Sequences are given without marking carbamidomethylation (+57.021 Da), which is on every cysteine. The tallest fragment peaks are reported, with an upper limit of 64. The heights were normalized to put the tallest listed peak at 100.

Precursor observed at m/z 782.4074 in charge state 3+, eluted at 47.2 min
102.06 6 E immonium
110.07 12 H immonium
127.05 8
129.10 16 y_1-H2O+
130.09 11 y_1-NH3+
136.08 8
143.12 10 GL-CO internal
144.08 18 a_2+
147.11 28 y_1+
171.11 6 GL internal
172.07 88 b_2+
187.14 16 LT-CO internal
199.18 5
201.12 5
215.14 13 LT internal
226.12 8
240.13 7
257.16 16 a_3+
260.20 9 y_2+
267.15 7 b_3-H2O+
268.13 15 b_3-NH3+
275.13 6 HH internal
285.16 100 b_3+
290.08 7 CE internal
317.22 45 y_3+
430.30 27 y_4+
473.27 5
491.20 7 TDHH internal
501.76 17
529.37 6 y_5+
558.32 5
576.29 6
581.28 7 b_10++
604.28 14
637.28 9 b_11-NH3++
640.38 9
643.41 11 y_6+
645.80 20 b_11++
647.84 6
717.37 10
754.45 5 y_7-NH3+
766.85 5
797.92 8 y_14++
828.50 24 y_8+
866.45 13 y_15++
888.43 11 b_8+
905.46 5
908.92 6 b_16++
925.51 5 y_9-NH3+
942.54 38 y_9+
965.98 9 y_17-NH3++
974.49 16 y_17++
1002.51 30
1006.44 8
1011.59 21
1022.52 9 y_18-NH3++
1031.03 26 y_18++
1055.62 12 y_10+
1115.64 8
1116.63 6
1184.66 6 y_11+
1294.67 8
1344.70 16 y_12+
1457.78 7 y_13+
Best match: NGLLTDHHICEINGQNVIGLK
Match confidence: firm, 99%
Mods: only the fixed ones
Formula: C100H165N31O32S
Theoretical neutral mass: 2344.1958 Da
Mass error: +2.0 ppm
Matched intensity: 78%
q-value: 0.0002
Protein match: Syntenin-1 (Sdcbp, O08992)
Protein's organism: Mus musculus
Order not fixed by the main ion series: N1-G2, T5-D6, G14-Q15

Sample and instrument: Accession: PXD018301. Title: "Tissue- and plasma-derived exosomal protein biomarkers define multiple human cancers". The study's record names Homo sapiens and Mus musculus. Conditions of this sample: strain: AsPC-1 (pancreatic cancer cell line); material: exosomes from cell culture supernatant; extract: sequential ultracentrifugation, tryptic digest. Proteolysis was carried out with trypsin. Fragmentation was carried out by HCD.